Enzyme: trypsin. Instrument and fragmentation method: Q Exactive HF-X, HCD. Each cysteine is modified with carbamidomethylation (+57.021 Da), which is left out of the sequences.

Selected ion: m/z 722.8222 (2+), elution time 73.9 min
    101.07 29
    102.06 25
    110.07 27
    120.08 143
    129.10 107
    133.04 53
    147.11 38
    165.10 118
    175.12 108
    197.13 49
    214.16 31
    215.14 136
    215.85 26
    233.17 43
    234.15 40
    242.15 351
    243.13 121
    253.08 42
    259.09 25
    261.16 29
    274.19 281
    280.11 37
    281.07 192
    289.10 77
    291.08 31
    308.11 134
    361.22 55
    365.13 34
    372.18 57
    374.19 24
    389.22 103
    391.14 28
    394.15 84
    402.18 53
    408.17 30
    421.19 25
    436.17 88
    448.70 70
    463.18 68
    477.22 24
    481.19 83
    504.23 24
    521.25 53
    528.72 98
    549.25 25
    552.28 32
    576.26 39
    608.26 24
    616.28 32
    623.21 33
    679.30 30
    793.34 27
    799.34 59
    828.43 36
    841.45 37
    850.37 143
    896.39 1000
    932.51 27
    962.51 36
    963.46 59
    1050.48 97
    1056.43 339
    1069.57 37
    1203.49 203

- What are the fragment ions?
  175.12 y1+ | 274.19 y2+ | 552.28 y4+ | 799.34 y6+ | 896.39 y7+ | 448.70 y7++ | 528.72 y8++ | 1203.49 y9+ | 242.15 b3+ | 389.22 b4+ | 549.25 b5+ | 1056.43 b9+ | 101.07 a2+ | 214.16 a3+ | 361.22 a4+ | 521.25 a5+ | 233.17 internal IF-CO | 261.16 internal IF | 280.11 internal FC-CO | 308.11 internal FC | 421.19 internal IFC | 623.21 internal PSCYD | 120.08 imm F | 133.04 imm C(cam)

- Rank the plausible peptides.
  GAIFCPSCYDVR [99%]

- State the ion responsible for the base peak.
  You are looking at y7+ at m/z 896.39, which corresponds to the last 7 residues (PSCYDVR), charge 1+.

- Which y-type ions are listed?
  y1, y2, y4, y6, y7, y8 and y9.

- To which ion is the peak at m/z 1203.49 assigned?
  It is y9+ at m/z 1203.49: the last 9 residues (FCPSCYDVR), charge 1+.